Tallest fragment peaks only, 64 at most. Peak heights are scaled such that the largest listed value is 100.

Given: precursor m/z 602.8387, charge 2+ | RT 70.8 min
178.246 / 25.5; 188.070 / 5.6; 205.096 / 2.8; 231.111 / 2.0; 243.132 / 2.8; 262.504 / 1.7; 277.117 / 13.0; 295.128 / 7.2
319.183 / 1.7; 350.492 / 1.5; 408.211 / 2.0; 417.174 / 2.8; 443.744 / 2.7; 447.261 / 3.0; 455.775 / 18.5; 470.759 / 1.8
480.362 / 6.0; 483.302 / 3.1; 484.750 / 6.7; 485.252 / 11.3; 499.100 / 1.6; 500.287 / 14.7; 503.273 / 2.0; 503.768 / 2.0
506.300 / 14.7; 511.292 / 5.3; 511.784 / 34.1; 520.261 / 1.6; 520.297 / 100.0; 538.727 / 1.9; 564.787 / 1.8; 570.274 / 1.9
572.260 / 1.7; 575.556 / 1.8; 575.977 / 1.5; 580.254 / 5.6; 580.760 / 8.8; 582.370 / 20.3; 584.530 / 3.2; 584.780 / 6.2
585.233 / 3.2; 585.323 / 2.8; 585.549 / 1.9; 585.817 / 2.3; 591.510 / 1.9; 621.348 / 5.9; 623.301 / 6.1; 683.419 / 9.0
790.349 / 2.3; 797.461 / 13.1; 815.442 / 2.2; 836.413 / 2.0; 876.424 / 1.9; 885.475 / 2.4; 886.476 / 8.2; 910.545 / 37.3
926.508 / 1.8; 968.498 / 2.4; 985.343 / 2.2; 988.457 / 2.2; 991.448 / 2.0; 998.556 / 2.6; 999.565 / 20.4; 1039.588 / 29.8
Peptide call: RVLNVTNLEF
Confidence: 99%
Mods: none
Calculated mass: 1203.6612 Da
Cleavages seen: 7 of 9
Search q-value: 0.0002
Species: Homo sapiens
Observed mass: 1203.663 Da
Order not fixed by the main ion series: R1-L3
Assigned peaks: 295.128 y2, 408.211 y3, 623.301 y5, 836.413 y7, 483.302 b4, 582.370 b5, 683.419 b6, 797.461 b7, 910.545 b8, 455.775 b8++, 1039.588 b9, 520.297 b9++, 277.117 y2-H2O, 447.261 b8-NH3++, 511.292 b9-H2O++, 511.784 b9-NH3++, 243.132 internal-LE

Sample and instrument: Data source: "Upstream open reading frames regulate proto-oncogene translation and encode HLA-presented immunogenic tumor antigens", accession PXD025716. Source organism: Homo sapiens. Experimental condition: material: CD34-enriched hematopoietic progenitor cells from mobilized blood; clinical group: benign (no hematological malignancy); extract: HLA class I peptides (W6/32 immunoaffinity); method: nano-LC-MS/MS, Orbitrap Fusion Lumos, CID, positive. Digestion protocol: none (no protease). Fragmentation | CID.